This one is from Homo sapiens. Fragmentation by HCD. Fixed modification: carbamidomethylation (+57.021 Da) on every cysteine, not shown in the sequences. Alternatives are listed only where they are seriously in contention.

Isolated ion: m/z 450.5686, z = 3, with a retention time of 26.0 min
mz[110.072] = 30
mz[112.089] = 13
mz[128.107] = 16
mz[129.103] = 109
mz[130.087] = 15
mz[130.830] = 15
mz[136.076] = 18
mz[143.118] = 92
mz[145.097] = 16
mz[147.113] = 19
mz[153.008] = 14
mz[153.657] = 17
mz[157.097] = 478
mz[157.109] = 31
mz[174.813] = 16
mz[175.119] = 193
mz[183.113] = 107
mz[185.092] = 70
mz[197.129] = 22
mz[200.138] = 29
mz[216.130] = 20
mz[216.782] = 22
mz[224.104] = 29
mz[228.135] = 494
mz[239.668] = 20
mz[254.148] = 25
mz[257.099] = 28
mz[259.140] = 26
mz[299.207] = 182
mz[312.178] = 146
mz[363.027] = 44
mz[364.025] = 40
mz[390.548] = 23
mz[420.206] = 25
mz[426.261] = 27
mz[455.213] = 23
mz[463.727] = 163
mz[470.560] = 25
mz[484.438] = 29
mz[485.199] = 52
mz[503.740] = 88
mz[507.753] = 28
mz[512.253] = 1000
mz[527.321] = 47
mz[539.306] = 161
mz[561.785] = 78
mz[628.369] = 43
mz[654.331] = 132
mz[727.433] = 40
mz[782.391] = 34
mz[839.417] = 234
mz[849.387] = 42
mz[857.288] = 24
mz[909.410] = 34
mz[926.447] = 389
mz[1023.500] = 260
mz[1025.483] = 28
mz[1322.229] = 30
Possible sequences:
* VGAVPSGQDNIHR, 99%
Modifications: none
Elemental formula: C56H92N20O19
Theoretical neutral mass: 1348.6848 Da
Share of listed intensity explained: 78%
Bond coverage: 10 of 12
Source protein: AP-3 complex subunit beta-1 (AP3B1, O00203)
Location: 1032-1044
Species: Homo sapiens
Neutral mass: 1348.684 Da
Order not shown by the fragments: V1-G2, N10-I11
Matched peaks:
m/z 110.072: immonium H
m/z 129.103: a2
m/z 157.097: b2
m/z 157.109: y1-18
m/z 175.119: y1
m/z 185.092: internal PS
m/z 197.129: internal VP
m/z 200.138: a3
m/z 228.135: b3
m/z 312.178: y2
m/z 420.206: y7^2
m/z 455.213: y8-17^2
m/z 463.727: y8^2
m/z 485.199: internal PSGQD
m/z 503.740: y9-17^2
m/z 512.253: y9^2
m/z 539.306: y4
m/z 561.785: y10^2
m/z 654.331: y5
m/z 782.391: y6
m/z 839.417: y7
m/z 926.447: y8
m/z 1023.500: y9